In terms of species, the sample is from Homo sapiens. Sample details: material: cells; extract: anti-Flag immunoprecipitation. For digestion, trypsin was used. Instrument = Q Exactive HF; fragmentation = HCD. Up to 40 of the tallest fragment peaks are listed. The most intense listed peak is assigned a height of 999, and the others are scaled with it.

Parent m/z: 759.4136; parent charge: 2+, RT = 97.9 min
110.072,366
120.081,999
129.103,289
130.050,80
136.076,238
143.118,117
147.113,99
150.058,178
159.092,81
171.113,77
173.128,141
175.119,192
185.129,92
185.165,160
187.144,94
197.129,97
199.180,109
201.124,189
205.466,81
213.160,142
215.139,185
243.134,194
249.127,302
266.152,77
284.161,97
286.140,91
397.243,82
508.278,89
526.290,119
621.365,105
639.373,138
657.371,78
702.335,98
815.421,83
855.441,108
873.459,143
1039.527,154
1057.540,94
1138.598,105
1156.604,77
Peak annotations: 150.058 y1, 249.127 y2, 243.134 b2, 873.459 b8, 1057.540 b10, 1156.604 b11, 526.290 b5-H2O, 639.373 b6-H2O, 855.441 b8-H2O, 1039.527 b10-H2O, 1138.598 b11-H2O, 215.139 a2, 266.152 int(PSV-H2O), 284.161 int(PSV), 397.243 int(PSVI)
Plausible peptides:
1. ELLSTITDPSVIVM: very strong, 99%
PTMs: none; Theoretical neutral mass: 1516.8058 Da; Error: +4.5 ppm; Matched intensity: 33%; Bonds covered: 6 of 13; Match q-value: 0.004; Species: Homo sapiens; Neutral mass: 1516.813 Da; Cleavage: one end was not made by the enzyme